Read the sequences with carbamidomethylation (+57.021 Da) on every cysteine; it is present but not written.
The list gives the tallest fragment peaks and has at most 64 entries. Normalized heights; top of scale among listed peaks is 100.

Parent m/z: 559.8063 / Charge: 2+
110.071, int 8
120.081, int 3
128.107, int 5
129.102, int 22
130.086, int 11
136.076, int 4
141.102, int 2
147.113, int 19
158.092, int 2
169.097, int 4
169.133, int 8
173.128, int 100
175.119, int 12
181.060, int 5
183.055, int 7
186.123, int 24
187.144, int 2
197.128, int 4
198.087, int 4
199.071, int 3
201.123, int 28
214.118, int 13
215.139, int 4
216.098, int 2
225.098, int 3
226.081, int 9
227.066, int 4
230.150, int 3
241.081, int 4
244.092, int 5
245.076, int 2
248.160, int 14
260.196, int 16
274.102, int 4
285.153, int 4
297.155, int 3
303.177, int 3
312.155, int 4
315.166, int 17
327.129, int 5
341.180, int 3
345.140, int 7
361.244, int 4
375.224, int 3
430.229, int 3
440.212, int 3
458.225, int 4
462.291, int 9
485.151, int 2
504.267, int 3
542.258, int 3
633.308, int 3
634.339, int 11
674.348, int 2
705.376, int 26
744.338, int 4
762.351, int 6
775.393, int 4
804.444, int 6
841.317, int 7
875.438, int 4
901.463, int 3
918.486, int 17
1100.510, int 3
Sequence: TVNVAGDTITK (prob. 99%)
Molecular formula: C47H83N13O18
Precursor error: +0.1 ppm
Cleavages seen: 8 of 10
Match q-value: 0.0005
Observed mass: 1117.598 Da
Order not fixed by the main ion series: T1-V2, G6-D7
Identified fragments:
- 129.102: y1-H2O
- 130.086: y1-NH3
- 147.113: y1
- 173.128: a2
- 186.123: internal-VN-CO
- 187.144: internal-TI-CO
- 197.128: internal-TI-H2O
- 201.123: b2
- 214.118: internal-VN
- 215.139: internal-TI
- 230.150: y2-H2O
- 244.092: internal-AGD
- 248.160: y2
- 274.102: internal-GDT
- 285.153: internal-NVA
- 297.155: b3-H2O
- 315.166: b3
- 345.140: internal-AGDT
- 361.244: y3
- 462.291: y4
- 634.339: y6
- 705.376: y7
- 804.444: y8
- 901.463: y9-NH3
- 918.486: y9

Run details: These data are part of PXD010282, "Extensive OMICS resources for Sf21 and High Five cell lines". Species listed for the study: Spodoptera frugiperda and Trichoplusia ni. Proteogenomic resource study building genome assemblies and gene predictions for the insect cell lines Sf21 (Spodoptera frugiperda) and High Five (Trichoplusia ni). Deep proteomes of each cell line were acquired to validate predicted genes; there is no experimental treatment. Sample conditions: strain: Sf21; material: cells; extract: tryptic peptides, high pH reversed-phase prefractionated; method: MaxQuant Andromeda peak list, HCD FTMS. Protein digestion was performed with trypsin. These are deconvoluted peaks, so an ion of higher charge, the precursor included, can appear at its 1+ m/z.